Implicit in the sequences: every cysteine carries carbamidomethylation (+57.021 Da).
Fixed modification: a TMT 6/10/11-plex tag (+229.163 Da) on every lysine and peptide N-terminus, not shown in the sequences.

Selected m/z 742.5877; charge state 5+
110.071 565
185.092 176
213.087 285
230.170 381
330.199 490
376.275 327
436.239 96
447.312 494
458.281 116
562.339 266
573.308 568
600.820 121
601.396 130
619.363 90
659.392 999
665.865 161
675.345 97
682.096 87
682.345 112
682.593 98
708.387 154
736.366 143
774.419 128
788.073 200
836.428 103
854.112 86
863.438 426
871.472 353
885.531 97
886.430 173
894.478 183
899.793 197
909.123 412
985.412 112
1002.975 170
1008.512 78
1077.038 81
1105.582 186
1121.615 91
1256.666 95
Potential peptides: {"IDDPTDSKPEDW(+31.99)DKPEHIPDPDAK": "85%", "another sequence or form": "15%"}
Molecular formula: C152[13C]16H258N34[15N]4O55 | Precursor error: +1.2 ppm | Matched intensity: 76% | Bonds covered: 15 of 23 | Source protein: Calreticulin (CALR, P27797) | Protein positions: 225-248 | Taxon: Homo sapiens | Residues whose order the peaks leave open: I1-D2, P4-D6, S7-K8, P9-D11, W12-D13, P15-E16
Labelled peaks: 110.07 (imm. H), 185.09 (int DP-CO), 213.09 (int DP), 230.17 (intact tag), 330.20 (y4²⁺), 376.28 (y1), 436.24 (y6²⁺), 447.31 (y2), 458.28 (b2), 562.34 (y3), 573.31 (b3), 659.39 (y4), 665.87 (b8²⁺), 774.42 (y5), 788.07 (b14³⁺), 836.43 (b11²⁺), 863.44 (b16³⁺), 871.47 (y6), 886.43 (b6), 909.12 (b17³⁺), 1002.98 (b13²⁺), 1121.62 (y8)

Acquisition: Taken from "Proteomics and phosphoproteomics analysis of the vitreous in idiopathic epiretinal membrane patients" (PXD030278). The sample originates from Homo sapiens. Conditions of this sample: material: vitreous humor. The protease used was trypsin. Peptides were fragmented with HCD and the spectra were recorded on Orbitrap Exploris 480.